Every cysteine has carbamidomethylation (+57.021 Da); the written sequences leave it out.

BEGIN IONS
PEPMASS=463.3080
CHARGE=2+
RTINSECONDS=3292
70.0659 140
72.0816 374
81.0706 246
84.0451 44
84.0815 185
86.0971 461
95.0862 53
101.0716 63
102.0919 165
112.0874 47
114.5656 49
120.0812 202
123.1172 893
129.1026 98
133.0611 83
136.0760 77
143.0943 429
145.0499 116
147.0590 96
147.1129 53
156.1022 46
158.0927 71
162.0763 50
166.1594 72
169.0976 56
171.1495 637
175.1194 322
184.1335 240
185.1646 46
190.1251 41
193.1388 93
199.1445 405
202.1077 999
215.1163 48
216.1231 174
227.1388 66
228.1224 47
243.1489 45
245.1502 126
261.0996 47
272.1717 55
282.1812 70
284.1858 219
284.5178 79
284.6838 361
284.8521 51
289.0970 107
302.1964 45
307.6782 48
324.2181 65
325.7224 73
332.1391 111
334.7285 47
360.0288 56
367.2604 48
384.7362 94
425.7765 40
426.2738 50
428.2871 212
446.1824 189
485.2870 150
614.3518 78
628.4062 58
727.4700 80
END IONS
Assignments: {"imm(P)": 70.0659, "imm(V)": 72.0816, "imm(K-NH3)": 84.0815, "imm(L/I)": 86.0971, "y1-H2O": 129.1026, "y1": 147.1129, "a2": 171.1495, "b2": 199.1445, "int(PAL)": 282.1812, "y4": 428.2871, "y6": 628.4062, "y7": 727.4700}
Candidate peptides:
1) VVVTVPALK, probability 0.98
Chemical formula: C44H80N10O11
Theoretical neutral mass: 924.6008 Da
Error: +0.7 ppm
Bonds covered: 4 of 8
Measured neutral mass: 924.601 Da
Order not shown by the fragments: T4-V5, P6-L8

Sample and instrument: Protein cleavage by trypsin. Instrument used: Q Exactive HF-X. Fragmentation used: HCD.